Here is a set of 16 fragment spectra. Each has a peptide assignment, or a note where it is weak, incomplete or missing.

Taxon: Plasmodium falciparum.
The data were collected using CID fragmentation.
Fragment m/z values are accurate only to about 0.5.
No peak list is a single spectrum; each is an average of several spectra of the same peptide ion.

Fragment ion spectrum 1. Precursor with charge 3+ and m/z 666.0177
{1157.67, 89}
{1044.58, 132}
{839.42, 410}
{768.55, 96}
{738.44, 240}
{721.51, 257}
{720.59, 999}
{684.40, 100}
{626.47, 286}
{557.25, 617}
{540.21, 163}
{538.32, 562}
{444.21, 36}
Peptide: SLENLPNLYITLSNNYK (90%)
Intensity explained: 87%
Fragment assignments:
444.21,b(4)
538.32,y(4)
557.25,b(5)
626.47,a(6)
720.59,y(12)^2+
738.44,y(6)
768.55,b(7) or y(13)-NH3^2+
839.42,y(7)
1044.58,b(9)
1157.67,b(10)

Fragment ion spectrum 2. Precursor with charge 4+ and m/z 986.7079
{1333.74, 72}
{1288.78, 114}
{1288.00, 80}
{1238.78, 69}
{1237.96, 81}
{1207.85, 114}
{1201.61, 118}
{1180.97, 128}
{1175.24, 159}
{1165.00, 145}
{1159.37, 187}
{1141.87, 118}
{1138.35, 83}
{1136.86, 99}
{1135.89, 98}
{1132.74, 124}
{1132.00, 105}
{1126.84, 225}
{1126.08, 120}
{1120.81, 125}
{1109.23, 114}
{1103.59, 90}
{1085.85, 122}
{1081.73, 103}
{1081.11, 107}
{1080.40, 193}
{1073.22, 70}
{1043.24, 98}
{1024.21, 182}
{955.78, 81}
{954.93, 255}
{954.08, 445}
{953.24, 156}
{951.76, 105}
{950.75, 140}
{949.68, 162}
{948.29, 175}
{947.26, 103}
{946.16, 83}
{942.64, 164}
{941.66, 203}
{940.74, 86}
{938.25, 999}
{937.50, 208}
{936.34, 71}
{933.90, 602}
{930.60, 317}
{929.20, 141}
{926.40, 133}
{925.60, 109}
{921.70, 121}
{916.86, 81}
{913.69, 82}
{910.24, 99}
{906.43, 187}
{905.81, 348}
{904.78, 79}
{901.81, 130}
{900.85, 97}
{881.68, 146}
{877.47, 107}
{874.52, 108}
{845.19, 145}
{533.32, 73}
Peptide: ILKS[Phospho]S[Phospho]EEVGEHTNSIINEDINKDQTDIIDEKEK (65%) / ILKS[Phospho]SEEVGEHTNS[Phospho]IINEDINKDQTDIIDEKEK (10%) / ILKSS[Phospho]EEVGEHTNS[Phospho]IINEDINKDQTDIIDEKEK (10%) / ILKS[Phospho]SEEVGEHT[Phospho]NSIINEDINKDQTDIIDEKEK (5%)
Fragment assignments for the leading candidate:
533.32,y(4)
874.52,y(7)
904.78,y(23)^3+
947.26,b(7)
949.68,b(16)^2+
1103.59,b(9)
1180.97,y(20)^2+ or b(30)^3+
1201.61,y(10)-NH3
1237.96,y(21)^2+
1333.74,y(11)

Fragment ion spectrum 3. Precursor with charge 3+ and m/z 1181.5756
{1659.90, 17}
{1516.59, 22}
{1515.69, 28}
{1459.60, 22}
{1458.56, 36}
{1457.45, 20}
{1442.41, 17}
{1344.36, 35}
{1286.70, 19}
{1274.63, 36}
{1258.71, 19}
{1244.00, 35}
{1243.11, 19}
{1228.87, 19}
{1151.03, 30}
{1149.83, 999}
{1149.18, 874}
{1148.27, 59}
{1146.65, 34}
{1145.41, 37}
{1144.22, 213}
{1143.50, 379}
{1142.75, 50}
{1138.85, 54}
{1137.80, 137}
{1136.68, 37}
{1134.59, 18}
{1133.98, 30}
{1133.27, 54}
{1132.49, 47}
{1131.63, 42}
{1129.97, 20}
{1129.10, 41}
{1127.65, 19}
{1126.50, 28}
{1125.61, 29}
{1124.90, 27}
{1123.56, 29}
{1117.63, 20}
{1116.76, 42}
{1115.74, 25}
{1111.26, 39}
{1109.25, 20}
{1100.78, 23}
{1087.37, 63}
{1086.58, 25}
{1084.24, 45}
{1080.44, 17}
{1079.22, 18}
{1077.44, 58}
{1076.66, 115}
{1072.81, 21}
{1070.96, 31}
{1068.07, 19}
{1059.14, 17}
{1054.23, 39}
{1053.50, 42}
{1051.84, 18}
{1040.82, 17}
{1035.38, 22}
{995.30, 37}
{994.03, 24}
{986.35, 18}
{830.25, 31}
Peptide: AFS[Phospho]KDNNSNSIIANSQINSNDILQSVGKENIK (50%) / AFSKDNNS[Phospho]NSIIANSQINSNDILQSVGKENIK (30%) / AFSKDNNSNS[Phospho]IIANSQINSNDILQSVGKENIK (5%) / another sequence or form (15%)
Fragment assignments for the leading candidate:
994.03,y(18)^2+
1076.66,y(30)-H3PO4^3+
1086.58,y(20)^2+
1115.74,y(10)
1143.50,y(21)^2+
1149.18,precursor-H3PO4^3+
1149.83,b(21)-NH3^2+

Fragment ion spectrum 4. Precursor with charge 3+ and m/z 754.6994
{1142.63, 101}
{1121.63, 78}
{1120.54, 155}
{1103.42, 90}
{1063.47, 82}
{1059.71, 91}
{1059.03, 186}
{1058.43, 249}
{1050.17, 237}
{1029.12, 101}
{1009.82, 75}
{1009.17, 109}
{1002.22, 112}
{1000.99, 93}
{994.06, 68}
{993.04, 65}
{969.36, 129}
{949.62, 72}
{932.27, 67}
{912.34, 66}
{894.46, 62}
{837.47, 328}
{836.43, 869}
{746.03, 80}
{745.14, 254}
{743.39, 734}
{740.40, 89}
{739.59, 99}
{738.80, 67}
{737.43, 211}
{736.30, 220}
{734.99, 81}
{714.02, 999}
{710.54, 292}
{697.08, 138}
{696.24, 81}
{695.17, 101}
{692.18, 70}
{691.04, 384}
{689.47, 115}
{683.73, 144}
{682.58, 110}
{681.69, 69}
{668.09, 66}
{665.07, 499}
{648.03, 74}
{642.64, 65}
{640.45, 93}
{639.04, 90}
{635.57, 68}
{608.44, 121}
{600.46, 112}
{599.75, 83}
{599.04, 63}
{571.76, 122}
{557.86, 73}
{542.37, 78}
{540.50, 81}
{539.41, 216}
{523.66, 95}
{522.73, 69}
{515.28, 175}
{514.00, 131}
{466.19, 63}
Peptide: KGSTS[Phospho]NINM[Oxidation]IGNLSPQTYIK (35%) / KGS[Phospho]TSNINM[Oxidation]IGNLSPQTYIK (35%) / KGST[Phospho]SNINM[Oxidation]IGNLSPQTYIK (20%)
Fragment assignments for the leading candidate:
466.19,b(9)-H3PO4^2+
515.28,b(9)^2+
522.73,b(10)-H3PO4^2+
571.76,b(10)^2+
600.46,b(11)^2+
608.44,b(12)-H3PO4^2+ or y(11)-H2O^2+
665.07,b(13)-H3PO4^2+
691.04,y(12)^2+
714.02,b(13)^2+
836.43,y(7)
837.47,y(7) isotope
949.62,y(8)
993.04,b(18)-H2O^2+
1002.22,b(18)^2+
1009.82,b(19)-H3PO4^2+
1058.43,b(19)^2+ or y(19)-H2O^2+
1063.47,y(9)
1120.54,y(10)
1121.63,y(10) isotope
1142.63,b(10)

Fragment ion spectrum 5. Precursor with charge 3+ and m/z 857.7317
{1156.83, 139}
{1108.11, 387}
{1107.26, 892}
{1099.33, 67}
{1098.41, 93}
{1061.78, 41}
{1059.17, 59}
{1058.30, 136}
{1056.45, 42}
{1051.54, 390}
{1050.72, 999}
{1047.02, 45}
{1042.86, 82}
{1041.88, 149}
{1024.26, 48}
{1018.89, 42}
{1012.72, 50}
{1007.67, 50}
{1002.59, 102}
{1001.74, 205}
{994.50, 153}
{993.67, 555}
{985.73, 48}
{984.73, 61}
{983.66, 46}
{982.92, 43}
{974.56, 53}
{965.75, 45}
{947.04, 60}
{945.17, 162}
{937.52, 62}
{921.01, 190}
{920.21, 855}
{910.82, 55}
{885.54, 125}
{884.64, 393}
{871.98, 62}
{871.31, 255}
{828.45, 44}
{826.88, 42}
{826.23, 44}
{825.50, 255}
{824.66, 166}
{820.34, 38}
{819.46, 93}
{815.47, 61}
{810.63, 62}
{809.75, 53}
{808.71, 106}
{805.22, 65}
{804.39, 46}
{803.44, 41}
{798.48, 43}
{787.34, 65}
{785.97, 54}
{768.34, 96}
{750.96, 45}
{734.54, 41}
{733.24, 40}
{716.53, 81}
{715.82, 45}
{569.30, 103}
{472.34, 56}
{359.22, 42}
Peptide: AGMVLNFAPSAVVSEC[Carbamidomethyl]KS[Phospho]VEMHK (60%) / AGMVLNFAPSAVVS[Phospho]EC[Carbamidomethyl]KSVEMHK (25%) / another sequence or form (15%)
Fragment assignments for the leading candidate:
359.22,b(4)
472.34,b(5)
569.30,b(6)-NH3
733.24,b(7)
804.39,b(8)
825.50,precursor-H3PO4^3+
871.31,y(16)-H3PO4^2+
884.64,y(15)^2+
920.21,y(16)^2+
965.75,b(19)-H3PO4^2+
993.67,y(17)^2+
1001.74,y(18)-H3PO4^2+
1050.72,y(18)^2+
1058.30,y(19)-H3PO4^2+
1098.41,y(8)
1099.33,y(8) isotope
1107.26,y(19)^2+
1156.83,y(20)^2+

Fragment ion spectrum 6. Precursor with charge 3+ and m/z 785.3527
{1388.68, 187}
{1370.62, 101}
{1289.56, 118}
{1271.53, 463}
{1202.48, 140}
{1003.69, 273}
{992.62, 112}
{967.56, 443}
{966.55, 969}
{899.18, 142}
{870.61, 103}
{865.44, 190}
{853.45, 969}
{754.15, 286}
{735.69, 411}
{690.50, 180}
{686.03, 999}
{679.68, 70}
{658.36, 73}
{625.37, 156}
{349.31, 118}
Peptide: YGDIIQS[Phospho]DTESVLNNIYDSK (60%) / Y[Phospho]GDIIQSDTESVLNNIYDSK (15%) / YGDIIQSDT[Phospho]ESVLNNIYDSK (10%)
Fragment assignments for the leading candidate:
349.31,y(3)
625.37,y(5)
686.03,b(12)-H2O^2+
690.50,b(6)
853.45,y(7)
865.44,b(15)^2+
966.55,y(8)
967.56,y(8) isotope
1003.69,b(17)^2+
1202.48,b(10)
1271.53,b(11)-H2O
1289.56,b(11)
1370.62,b(12)-H2O
1388.68,b(12)

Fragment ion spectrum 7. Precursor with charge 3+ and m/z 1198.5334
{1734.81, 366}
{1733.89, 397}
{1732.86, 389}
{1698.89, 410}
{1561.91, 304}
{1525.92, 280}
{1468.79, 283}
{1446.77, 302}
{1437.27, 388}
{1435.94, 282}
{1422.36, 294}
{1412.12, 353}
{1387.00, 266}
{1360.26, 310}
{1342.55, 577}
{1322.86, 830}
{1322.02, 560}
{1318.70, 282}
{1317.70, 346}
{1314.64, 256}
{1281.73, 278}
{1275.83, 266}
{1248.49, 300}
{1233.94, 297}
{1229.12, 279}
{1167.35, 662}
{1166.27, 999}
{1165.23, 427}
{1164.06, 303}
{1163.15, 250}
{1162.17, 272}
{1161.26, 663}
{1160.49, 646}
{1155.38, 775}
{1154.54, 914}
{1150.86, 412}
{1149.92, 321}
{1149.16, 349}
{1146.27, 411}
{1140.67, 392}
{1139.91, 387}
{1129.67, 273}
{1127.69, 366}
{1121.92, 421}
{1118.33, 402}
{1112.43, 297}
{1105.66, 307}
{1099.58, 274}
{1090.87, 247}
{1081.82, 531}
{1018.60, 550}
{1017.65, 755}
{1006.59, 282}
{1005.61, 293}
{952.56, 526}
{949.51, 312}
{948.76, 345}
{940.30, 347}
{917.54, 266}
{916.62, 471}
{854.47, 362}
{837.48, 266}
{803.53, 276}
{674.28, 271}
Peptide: NSKS[Phospho]NIDIFQDNEIYGDNENWTLENWINK (50%) / NS[Phospho]KSNIDIFQDNEIYGDNENWTLENWINK (50%)
Fragment assignments for the leading candidate:
803.53,y(6)
916.62,y(7)
917.54,y(7) isotope
948.76,y(15)^2+
952.56,b(8)
1017.65,y(8)
1018.60,y(8) isotope
1099.58,b(9)
1129.67,b(10)-H3PO4
1166.27,precursor-H3PO4^3+
1248.49,y(20)^2+
1314.64,a(11)
1317.70,y(10)
1318.70,y(10) isotope
1322.02,y(21)^2+
1435.94,y(23)^2+
1446.77,y(11)
1468.79,b(25)-H3PO4^2+
1561.91,b(26)-H3PO4^2+
1698.89,b(14)
1732.86,y(14)
1733.89,y(14) isotope

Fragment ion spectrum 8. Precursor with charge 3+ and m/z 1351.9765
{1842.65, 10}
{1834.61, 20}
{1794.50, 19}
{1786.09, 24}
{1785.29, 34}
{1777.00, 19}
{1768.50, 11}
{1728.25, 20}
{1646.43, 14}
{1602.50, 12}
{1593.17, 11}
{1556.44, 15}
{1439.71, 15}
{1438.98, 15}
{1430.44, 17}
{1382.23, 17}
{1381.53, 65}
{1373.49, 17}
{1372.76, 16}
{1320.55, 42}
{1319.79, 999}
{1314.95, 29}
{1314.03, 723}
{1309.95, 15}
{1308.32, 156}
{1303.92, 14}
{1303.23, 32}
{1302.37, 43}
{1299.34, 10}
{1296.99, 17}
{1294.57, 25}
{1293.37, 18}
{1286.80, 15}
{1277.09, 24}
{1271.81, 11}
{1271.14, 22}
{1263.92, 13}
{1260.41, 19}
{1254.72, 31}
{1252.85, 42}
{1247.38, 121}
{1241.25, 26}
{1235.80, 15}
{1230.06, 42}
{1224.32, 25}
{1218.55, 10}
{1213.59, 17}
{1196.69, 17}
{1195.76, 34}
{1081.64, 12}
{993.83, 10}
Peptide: S[Phospho]ISNNKQNLVDNEKNNNEINNENNNIFTLEDLKK (30%) / SIS[Phospho]NNKQNLVDNEKNNNEINNENNNIFTLEDLKK (20%) / SISNNKQNLVDNEKNNNEINNENNNIFT[Phospho]LEDLKK (10%) / another sequence or form (40%)
Fragment assignments for the leading candidate:
1254.72,b(22)-H3PO4^2+
1294.57,b(22)-H2O^2+
1319.79,precursor-H3PO4^3+
1381.53,y(23)^2+
1785.29,b(31)-H3PO4^2+

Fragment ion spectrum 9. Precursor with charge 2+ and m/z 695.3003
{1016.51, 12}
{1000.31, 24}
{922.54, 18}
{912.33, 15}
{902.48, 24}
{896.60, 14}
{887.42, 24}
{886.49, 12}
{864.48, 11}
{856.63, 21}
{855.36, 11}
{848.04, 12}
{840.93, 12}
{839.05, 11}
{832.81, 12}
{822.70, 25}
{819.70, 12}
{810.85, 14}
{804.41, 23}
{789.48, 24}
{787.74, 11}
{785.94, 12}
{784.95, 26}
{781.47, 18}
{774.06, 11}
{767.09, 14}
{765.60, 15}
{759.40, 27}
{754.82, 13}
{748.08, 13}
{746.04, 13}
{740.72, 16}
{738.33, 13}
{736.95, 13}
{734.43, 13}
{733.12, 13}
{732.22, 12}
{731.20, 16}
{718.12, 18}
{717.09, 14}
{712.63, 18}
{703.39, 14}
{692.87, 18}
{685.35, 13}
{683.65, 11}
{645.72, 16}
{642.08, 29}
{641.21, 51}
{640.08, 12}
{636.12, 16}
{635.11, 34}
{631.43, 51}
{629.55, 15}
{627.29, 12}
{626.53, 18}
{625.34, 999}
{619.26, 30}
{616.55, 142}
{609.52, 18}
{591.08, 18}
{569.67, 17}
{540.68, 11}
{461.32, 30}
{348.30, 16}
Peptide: [Acetyl]-S[Phospho]SEYQGLLNSK[Acetyl] (45%) / [Acetyl]-SS[Phospho]EYQGLLNSK[Acetyl] (40%)
Fragment assignments for the leading candidate:
616.55,y(5)
619.26,b(5)-H3PO4
789.48,b(7)-H3PO4
887.42,b(7)
902.48,b(8)-H3PO4
1000.31,b(8)

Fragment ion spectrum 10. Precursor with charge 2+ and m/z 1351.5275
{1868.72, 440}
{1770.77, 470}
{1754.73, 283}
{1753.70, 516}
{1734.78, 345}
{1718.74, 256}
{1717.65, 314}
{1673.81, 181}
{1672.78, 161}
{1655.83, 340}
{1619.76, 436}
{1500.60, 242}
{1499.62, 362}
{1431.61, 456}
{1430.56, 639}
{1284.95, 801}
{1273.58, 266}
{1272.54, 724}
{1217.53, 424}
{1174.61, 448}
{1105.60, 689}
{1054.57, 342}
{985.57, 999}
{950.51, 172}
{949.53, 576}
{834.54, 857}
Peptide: LYNNEHVDS[Phospho]YDS[Phospho]GVDC[Carbamidomethyl]VSVQNK (80%) / LYNNEHVDSY[Phospho]DS[Phospho]GVDC[Carbamidomethyl]VSVQNK (5%)
Fragment assignments for the leading candidate:
834.54,y(7)
949.53,y(8)
950.51,y(8) isotope
985.57,b(8)
1054.57,b(9)-H3PO4
1105.60,y(10)
1174.61,y(11)-H3PO4
1217.53,b(10)-H3PO4
1272.54,y(11)
1273.58,y(11) isotope
1430.56,b(11)
1431.61,b(11) isotope
1499.62,b(12)-H3PO4
1500.60,b(12)-H3PO4 isotope
1619.76,y(14)-H3PO4
1717.65,y(14)
1718.74,y(14) isotope
1734.78,y(15)-H3PO4
1753.70,b(14)
1754.73,b(14) isotope
1770.77,b(15)-H3PO4
1868.72,b(15)

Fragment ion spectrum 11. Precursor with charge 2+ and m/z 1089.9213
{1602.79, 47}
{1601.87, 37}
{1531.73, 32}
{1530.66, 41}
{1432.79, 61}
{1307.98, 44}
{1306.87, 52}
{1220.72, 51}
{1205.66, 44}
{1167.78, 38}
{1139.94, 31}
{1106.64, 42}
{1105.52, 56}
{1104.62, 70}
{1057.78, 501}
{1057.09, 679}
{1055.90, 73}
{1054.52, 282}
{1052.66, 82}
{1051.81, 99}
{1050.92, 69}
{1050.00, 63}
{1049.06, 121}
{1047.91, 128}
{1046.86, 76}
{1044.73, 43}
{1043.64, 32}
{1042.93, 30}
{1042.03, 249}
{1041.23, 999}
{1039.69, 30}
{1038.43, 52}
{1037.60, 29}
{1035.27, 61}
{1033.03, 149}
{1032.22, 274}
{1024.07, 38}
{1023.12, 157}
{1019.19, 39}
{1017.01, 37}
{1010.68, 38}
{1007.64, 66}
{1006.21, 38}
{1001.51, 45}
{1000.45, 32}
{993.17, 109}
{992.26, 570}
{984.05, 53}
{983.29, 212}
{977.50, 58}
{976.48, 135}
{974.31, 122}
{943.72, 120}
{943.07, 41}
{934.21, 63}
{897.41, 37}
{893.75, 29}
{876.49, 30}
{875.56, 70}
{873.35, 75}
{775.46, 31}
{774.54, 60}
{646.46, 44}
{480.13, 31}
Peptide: GAS[Phospho]T[Phospho]TAGS[Phospho]TTGATTGANAVQSK (50%) / GAS[Phospho]TT[Phospho]AGS[Phospho]TTGATTGANAVQSK (35%) / GAST[Phospho]T[Phospho]AGS[Phospho]TTGATTGANAVQSK (10%)
Fragment assignments for the leading candidate:
480.13,b(5)-H3PO4
646.46,y(6)
774.54,y(8)
873.35,b(8)
875.56,y(9)
974.31,b(9)
976.48,y(10)
1041.23,precursor-H3PO4^2+
1047.91,y(11)
1104.62,y(12)
1205.66,y(13)
1306.87,y(14)
1307.98,y(14) isotope
1432.79,y(16)-H3PO4
1530.66,y(16)
1531.73,y(16) isotope
1601.87,y(17)
1602.79,y(17) isotope

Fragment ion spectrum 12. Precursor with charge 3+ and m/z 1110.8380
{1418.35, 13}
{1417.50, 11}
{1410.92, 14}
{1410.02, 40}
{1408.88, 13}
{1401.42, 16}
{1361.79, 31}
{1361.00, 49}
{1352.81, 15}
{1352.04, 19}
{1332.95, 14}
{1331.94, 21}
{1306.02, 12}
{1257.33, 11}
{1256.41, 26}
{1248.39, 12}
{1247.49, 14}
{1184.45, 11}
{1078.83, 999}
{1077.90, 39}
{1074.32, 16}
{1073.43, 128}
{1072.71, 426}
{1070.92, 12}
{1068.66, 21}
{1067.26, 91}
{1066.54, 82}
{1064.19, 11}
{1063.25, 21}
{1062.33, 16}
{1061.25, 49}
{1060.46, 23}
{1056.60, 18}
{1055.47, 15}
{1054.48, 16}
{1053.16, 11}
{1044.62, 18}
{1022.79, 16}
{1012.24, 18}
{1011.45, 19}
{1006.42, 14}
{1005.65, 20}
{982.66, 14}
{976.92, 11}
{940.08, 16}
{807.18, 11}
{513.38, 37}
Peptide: NS[Phospho]SQHSVGSHSVSSQEHKKEHSTHDLPAGR (15%) / NSSQHS[Phospho]VGSHSVSSQEHKKEHSTHDLPAGR (15%) / NSS[Phospho]QHSVGSHSVSSQEHKKEHSTHDLPAGR (15%) / NSSQHSVGSHSVS[Phospho]SQEHKKEHSTHDLPAGR (10%) / another sequence or form (45%)
Fragment assignments for the leading candidate:
513.38,y(5)
1063.25,y(19)-H2O^2+
1067.26,y(29)-H2O^3+ or y(29)-NH3^3+
1073.43,a(10) or y(10)-NH3
1256.41,y(23)^2+
1361.00,b(25)-H3PO4^2+
1410.02,b(25)^2+

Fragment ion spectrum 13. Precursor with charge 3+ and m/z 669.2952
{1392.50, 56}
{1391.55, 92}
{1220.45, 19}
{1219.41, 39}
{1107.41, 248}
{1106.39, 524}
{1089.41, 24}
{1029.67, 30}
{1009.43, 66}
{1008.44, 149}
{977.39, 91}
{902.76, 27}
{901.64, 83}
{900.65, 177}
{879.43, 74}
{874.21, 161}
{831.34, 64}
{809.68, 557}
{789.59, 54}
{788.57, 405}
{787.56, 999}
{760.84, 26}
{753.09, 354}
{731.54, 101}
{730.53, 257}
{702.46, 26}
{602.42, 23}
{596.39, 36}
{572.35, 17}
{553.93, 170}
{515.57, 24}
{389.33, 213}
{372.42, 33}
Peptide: MTGS[Phospho]DEEFEIGDILEIK (55%) / MT[Phospho]GSDEEFEIGDILEIK (45%)
Fragment assignments for the leading candidate:
372.42,y(3)-NH3
389.33,y(3)
515.57,y(9)^2+
553.93,b(9)^2+
572.35,b(5)
730.53,y(6)
731.54,y(6) isotope
753.09,b(13)^2+
787.56,y(7)
788.57,y(7) isotope
809.68,b(14)^2+
874.21,b(15)^2+
879.43,b(8)-H3PO4
900.65,y(8)
901.64,y(8) isotope
977.39,b(8)
1008.44,b(9)-H3PO4
1009.43,b(9)-H3PO4 isotope
1029.67,y(9)
1106.39,b(9)
1107.41,b(9) isotope
1219.41,b(10)
1220.45,b(10) isotope
1391.55,b(12)
1392.50,b(12) isotope

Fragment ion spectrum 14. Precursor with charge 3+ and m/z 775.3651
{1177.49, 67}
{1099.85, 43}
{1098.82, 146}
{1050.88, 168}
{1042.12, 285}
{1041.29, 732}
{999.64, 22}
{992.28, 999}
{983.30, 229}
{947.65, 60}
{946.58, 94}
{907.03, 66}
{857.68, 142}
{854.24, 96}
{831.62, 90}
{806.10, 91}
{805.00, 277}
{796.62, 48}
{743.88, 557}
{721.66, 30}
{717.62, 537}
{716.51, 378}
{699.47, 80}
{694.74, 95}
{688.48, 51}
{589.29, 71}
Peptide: KS[Phospho]ESVNEHATSKDDPVYIPK (40%) / KSES[Phospho]VNEHATSKDDPVYIPK (35%) / KSESVNEHATS[Phospho]KDDPVYIPK (5%) / another sequence or form (20%)
Fragment assignments for the leading candidate:
694.74,b(18)^3+
699.47,y(6)-NH3
716.51,y(6)
805.00,b(14)^2+
831.62,y(7)
854.24,b(16)-H3PO4^2+ or b(7)
857.68,y(15)^2+
907.03,y(16)^2+
946.58,y(8)
947.65,y(8) isotope
992.28,b(18)-H3PO4^2+
1041.29,b(18)^2+
1098.82,y(19)^2+

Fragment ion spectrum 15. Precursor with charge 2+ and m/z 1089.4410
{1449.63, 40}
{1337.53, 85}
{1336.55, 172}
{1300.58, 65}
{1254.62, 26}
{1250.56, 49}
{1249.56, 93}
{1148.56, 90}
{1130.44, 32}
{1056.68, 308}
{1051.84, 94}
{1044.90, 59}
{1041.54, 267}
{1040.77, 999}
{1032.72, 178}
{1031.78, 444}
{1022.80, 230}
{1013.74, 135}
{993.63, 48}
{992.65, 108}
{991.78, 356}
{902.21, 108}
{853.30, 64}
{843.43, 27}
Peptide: NYS[Phospho]LGNLSTGTTSQGSTSS[Phospho]R (10%) / NYS[Phospho]LGNLSTGTTSQGSTS[Phospho]SR (10%) / NYS[Phospho]LGNLSTGTTSQGS[Phospho]TSSR (10%) / NYS[Phospho]LGNLSTGTTS[Phospho]QGSTSSR (10%) / another sequence or form (60%)
Fragment assignments for the leading candidate:
902.21,y(18)-H3PO4^2+
1040.77,precursor-H3PO4^2+
1130.44,y(11)-H2O
1148.56,y(11)
1249.56,y(12)
1250.56,y(12) isotope
1336.55,y(13)
1337.53,y(13) isotope
1449.63,y(14)

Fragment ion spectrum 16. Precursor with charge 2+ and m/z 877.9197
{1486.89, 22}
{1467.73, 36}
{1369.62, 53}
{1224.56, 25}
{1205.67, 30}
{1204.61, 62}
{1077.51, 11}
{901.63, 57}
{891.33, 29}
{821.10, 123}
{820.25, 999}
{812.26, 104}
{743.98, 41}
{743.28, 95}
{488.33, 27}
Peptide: PGS[Phospho]TKSDTKLENEIR (55%) / PGST[Phospho]KSDTKLENEIR (20%) / PGSTKS[Phospho]DTKLENEIR (10%) / another sequence or form (15%)
Fragment assignments for the leading candidate:
820.25,y(14)-H2O^2+
901.63,y(7)
1077.51,b(10)-H2O
1204.61,y(10)
1205.67,y(10) isotope
1224.56,b(11)
1369.62,b(13)-H3PO4
1467.73,b(13)